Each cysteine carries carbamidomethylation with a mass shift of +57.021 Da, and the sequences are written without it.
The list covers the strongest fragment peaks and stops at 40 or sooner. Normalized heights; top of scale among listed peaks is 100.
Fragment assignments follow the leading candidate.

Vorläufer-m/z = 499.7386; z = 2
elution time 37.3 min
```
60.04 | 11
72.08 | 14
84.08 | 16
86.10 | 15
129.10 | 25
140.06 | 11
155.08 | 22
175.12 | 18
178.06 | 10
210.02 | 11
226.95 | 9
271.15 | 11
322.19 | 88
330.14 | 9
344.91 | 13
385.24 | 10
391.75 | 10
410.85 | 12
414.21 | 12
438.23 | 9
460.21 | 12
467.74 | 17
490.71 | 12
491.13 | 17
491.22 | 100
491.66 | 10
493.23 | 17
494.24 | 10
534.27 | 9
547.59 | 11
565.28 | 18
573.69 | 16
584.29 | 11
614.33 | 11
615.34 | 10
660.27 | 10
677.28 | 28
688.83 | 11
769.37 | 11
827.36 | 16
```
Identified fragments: 175.12 y1+ +R, 322.19 y2+ +F, 565.28 y4+ +QD, 827.36 y6+ +FD, 677.28 b5+, 660.27 b5-NH3+, 330.14 b5-H2O++, 491.22 parent-NH3++
Proposed sequence: K[Carbamyl]FDQDFR (tentative) or [Carbamyl]-KFDQDFR (doubtful)
Same sequence; the site is what is uncertain.

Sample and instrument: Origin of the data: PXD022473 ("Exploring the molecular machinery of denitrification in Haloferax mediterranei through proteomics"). The sample was obtained from Haloferax mediterranei ATCC 33500. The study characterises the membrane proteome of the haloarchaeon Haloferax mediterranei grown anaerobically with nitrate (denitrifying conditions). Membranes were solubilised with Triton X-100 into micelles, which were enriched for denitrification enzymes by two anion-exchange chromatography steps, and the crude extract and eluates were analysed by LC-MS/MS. Recorded for this sample: strain: R-4 (ATCC 33500); material: membrane fraction (detergent micelles); genotype: wild type; treatment: anaerobic with 50 mM nitrate (denitrifying); time: 6 days anaerobic incubation; medium: 20% salt water with 0.5% yeast extract; extract: Triton X-100 solubilised membrane proteins; method: reversed-phase peptide LC, positive ESI QTOF, Auto MS/MS. Proteins were subjected to digestion with trypsin. Peptide fragmentation: CID.